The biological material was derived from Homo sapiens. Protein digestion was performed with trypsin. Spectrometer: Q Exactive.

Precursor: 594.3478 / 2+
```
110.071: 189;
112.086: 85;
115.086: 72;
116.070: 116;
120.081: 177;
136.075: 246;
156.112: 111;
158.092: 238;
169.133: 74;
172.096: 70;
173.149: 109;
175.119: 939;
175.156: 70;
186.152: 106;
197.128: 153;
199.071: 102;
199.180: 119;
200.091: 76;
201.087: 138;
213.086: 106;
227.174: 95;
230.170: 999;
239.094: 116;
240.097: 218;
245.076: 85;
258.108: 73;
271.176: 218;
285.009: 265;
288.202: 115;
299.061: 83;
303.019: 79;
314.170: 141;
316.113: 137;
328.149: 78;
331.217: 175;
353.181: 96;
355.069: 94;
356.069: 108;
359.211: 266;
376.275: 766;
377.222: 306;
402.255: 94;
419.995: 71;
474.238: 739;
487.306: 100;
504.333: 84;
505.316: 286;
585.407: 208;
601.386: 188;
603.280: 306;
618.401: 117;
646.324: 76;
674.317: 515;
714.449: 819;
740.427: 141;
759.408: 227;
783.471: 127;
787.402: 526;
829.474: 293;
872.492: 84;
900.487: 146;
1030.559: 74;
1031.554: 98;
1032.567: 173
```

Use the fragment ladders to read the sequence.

Precursor m/z 594.3478, charge 2+, neutral mass 1186.681 Da.

y series from the C-terminal end, starting value H2O + H+ (19.018):
y1 175.119: +156.101 = R
y2 288.202: +113.083 = L/I
y ion 585.407: +297.205 = an unread stretch
y ion 714.449: +129.042 = E
y ion 829.474: +115.025 = D
The last y ion falls 358.21 short of MH+, which corresponds to E with the terminal +229.16

b ladder, read from the N-terminal end, beginning with a proton (1.007):
b1 359.211: +358.204 = E with the terminal +229.16
b2 474.238: +115.027 = D
b3 603.280: +129.042 = E
b4 674.317: +71.037 = A
b5 787.402: +113.085 = L/I
b6 900.487: +113.085 = L/I
From: last b ion; to: whole peptide (MH+ - H2O); difference: 269.19 = possibly L/I + R (order not shown)

Spectrum assigned to (tmt)-EDEALLIR (calc. 1186.676 Da). Telling L from I takes more than these masses.

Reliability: 0.99
Fragment matches:
230.170	whole tag
175.119	y1
714.449	y6
474.238	b2
787.402	b5
674.317	b4
603.280	b3
829.474	y7
359.211	b1
158.092	y1-NH3
759.408	a5
271.176	y2-NH3
585.407	y5
331.217	a1
900.487	b6
314.170	internal EAL
201.087	internal EA
316.113	internal DEA
199.180	internal LL-CO
288.202	y2
227.174	internal LL
245.076	internal DE
112.086	immonium R-NH3
872.492	a6
646.324	a4